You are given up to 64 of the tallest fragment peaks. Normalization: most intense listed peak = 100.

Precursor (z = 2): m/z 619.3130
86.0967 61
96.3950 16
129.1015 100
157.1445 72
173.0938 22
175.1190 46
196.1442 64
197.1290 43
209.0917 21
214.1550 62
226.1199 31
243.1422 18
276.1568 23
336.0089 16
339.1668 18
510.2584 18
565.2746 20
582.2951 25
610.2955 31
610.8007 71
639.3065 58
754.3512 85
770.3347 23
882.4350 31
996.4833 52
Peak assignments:
86.0967 → L/I immonium
173.0938 → internal AT
175.1190 → y1
214.1550 → a2
339.1668 → b3-NH3
510.2584 → y4
582.2951 → b5-NH3
610.2955 → precursor-H2O++
610.8007 → precursor-NH3++
639.3065 → y5
754.3512 → y6
882.4350 → y7
996.4833 → y8
Putative peptide: QINKDEYATR
Confidence: almost certain, 99%
Not ruled out: n/a
Modifications: none; Backbone bonds with an ion: 6 of 9; Source protein: Bifunctional protein GlmU (glmU, Q04KU2); Measured neutral mass: 1236.611 Da; Residues whose order the peaks leave open: Q1-I2, Y7-T9

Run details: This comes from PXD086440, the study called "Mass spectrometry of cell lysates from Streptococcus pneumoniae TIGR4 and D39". Species listed for the study: Streptococcus pneumoniae TIGR4 and Streptococcus pneumoniae D39. Cell lysates of Streptococcus pneumoniae strains TIGR4, a TIGR4 prp deletion mutant and D39 were fractionated by size-exclusion chromatography to identify an unknown protease. Protein bands from SDS-PAGE of the collected fractions were excised and identified by LC-MS/MS. Peptides were produced with trypsin as the protease. Acquisition was done on Q Exactive HF.